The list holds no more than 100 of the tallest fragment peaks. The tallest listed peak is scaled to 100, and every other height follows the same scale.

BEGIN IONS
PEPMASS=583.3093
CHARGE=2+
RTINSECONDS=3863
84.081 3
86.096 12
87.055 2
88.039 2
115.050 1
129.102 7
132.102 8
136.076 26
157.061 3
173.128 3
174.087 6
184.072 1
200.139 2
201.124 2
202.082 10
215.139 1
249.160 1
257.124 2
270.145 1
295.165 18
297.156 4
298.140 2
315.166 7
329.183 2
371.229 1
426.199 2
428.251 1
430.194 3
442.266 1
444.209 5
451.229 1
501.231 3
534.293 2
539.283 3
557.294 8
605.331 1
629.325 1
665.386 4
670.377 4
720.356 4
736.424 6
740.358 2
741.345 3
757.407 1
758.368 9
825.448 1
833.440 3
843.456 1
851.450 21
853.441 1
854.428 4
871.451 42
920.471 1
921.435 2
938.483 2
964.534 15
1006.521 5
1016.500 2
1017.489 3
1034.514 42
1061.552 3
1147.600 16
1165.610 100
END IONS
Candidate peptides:
1) NSLDAKEIYL: 0.99
Mods: none; Molecular formula: C52H84N12O18; Calculated monoisotopic mass: 1164.6027 Da; Explained intensity: 85%; Bond coverage: 8 of 9; Protein: DnaJ homolog subfamily C member 10 (DNAJC10, Q8IXB1); Precursor neutral mass: 1164.604 Da
Annotation:
  84.081 K-NH3 immonium
  86.096 L/I immonium
  87.055 a1
  88.039 D immonium
  132.102 y1
  136.076 Y immonium
  173.128 int. SL-CO
  174.087 a2
  184.072 b2-H2O
  200.139 int. AK
  201.124 int. SL
  202.082 b2
  295.165 y2
  297.156 b3-H2O
  298.140 b3-NH3
  315.166 b3
  329.183 int. AKE
  371.229 int. KEI
  428.251 int. LDAK
  430.194 b4
  442.266 int. AKEI
  444.209 int. DAKE
  501.231 b5
  534.293 int. KEIY
  629.325 b6
  665.386 y5
  736.424 y6
  740.358 b7-H2O
  741.345 b7-NH3
  758.368 b7
  833.440 y7-H2O
  843.456 a8
  851.450 y7
  853.441 b8-H2O
  854.428 b8-NH3
  871.451 b8
  964.534 y8
  1006.521 a9
  1016.500 b9-H2O
  1017.489 b9-NH3
  1034.514 b9
  1165.610 parent

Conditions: Species sampled: Homo sapiens. Experimental condition: run type: fraction series; strain: SK-N-MC expressing HLA-A*02:01; material: cells; health: Ewing sarcoma; treatment: untreated; extract: HLA class I peptides (bb7.2 immunoprecipitation); fraction: 2. No protease digestion was performed before the peptides were measured. The instrument used was Orbitrap Fusion.